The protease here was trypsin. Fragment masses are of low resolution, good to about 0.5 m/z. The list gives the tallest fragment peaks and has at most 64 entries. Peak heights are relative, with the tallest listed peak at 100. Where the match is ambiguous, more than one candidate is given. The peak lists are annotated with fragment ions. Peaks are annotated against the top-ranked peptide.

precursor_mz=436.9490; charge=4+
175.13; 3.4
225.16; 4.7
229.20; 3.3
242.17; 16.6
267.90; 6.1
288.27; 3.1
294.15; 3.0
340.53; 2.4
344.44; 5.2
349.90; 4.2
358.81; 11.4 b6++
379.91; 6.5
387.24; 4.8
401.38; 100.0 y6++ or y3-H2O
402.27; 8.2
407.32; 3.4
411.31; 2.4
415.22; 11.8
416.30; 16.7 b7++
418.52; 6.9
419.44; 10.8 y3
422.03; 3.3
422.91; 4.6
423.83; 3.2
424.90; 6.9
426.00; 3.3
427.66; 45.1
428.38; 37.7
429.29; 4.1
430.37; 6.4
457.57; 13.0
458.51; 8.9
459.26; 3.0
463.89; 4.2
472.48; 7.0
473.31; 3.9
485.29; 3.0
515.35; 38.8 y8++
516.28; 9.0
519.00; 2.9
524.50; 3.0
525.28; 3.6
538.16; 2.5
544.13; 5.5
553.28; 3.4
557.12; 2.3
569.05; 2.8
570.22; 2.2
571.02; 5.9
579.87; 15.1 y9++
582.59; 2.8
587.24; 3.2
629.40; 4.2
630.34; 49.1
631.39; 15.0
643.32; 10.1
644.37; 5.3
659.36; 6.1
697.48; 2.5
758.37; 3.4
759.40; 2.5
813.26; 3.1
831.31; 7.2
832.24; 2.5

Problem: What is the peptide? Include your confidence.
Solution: DGREEEDIPEREDR
ID confidence: 99%

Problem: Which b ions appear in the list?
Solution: b6 and b7.